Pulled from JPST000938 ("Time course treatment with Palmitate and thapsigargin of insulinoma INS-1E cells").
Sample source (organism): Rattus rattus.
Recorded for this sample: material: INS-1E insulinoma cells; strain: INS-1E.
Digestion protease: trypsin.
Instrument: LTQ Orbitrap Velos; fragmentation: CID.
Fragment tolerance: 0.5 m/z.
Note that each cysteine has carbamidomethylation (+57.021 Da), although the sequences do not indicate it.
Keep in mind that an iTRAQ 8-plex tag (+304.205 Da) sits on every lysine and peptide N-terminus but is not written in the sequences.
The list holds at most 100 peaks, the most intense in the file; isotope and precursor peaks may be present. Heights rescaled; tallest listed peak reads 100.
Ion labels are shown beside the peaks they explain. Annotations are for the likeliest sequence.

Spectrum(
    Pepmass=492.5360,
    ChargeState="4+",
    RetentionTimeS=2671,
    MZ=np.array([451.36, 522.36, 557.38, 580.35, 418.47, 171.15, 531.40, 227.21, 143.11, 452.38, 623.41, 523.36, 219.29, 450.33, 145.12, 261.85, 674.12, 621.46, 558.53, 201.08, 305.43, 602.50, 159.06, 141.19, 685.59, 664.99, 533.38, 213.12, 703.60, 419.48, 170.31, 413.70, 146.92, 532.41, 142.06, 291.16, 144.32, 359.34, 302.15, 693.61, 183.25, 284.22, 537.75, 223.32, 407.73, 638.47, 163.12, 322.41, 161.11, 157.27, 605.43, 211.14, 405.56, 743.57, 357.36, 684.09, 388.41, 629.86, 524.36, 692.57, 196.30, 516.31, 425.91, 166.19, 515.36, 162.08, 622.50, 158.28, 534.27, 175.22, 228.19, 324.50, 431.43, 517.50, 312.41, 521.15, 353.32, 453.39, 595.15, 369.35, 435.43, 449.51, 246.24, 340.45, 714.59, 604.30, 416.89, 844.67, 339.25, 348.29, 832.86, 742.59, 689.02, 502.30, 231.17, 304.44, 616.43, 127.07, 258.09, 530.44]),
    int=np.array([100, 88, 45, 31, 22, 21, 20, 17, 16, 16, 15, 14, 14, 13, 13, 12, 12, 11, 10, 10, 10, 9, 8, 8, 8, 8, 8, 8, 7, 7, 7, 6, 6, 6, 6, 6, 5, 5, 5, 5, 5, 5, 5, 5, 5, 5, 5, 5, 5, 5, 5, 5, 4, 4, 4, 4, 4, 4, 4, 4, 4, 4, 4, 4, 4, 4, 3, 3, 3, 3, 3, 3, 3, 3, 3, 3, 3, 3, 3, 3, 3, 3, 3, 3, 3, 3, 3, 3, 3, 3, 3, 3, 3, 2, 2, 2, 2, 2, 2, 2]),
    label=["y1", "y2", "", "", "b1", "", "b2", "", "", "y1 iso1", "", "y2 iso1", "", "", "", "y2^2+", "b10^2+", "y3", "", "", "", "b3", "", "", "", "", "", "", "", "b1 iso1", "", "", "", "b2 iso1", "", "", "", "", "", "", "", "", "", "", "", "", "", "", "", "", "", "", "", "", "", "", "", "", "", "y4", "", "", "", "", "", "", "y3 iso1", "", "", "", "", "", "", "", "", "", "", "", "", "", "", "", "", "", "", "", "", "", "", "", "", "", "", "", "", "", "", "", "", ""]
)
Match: LLATEQEDAAVAK
How sure: 0.99
Elemental formula: C72[13C]14H147N21[15N]2O28 | Monoisotopic mass: 1966.1196 Da | Mass error: -2.4 ppm | Backbone bonds with an ion: 7 of 12 | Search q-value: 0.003 | Protein match: Ribosome-binding protein 1 (Rrbp1, F1M853) | Observed mass: 1966.115 Da | Residues the ladder does not order: T4-A9